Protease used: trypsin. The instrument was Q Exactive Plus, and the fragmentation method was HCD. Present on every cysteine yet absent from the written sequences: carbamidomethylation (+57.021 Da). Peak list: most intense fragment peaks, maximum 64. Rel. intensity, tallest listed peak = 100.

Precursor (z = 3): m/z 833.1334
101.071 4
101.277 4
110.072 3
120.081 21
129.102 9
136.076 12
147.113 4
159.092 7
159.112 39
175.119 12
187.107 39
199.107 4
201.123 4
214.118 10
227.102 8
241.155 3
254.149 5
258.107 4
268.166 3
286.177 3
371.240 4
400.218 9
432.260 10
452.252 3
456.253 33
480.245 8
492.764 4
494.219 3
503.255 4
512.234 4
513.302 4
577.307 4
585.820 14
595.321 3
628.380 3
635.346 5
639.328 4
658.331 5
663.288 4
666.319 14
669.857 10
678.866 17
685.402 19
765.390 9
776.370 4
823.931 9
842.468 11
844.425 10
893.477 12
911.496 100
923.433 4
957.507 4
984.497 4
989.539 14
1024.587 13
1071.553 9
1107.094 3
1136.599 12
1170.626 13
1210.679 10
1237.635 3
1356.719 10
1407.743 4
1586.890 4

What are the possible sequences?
{"SVVNLSVHGPPTVSVLPEGPVWVK": "99%"}

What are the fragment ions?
{"110.072": "H immonium", "129.102": "y1-H2O", "147.113": "y1", "159.092": "W immonium", "159.112": "a2", "187.107": "b2", "199.107": "internal-PT", "201.123": "internal-LS", "214.118": "internal-VN", "227.102": "internal-PE", "254.149": "internal-GPV", "268.166": "b3-H2O", "286.177": "b3", "400.218": "b4", "432.260": "y3", "456.253": "y8++", "480.245": "internal-PEGPV", "513.302": "b5", "585.820": "b12-H2O++", "628.380": "y5", "635.346": "b13-H2O++", "666.319": "internal-PEGPVW", "678.866": "b14-H2O++", "685.402": "y6", "842.468": "b17++", "893.477": "b9", "911.496": "y8", "1024.587": "y9", "1170.626": "b12-H2O", "1210.679": "y11", "1356.719": "b14-H2O", "1586.890": "b16"}

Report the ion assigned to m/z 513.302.
m/z 513.302: b5, the first 5 residues (SVVNL), charge 1+.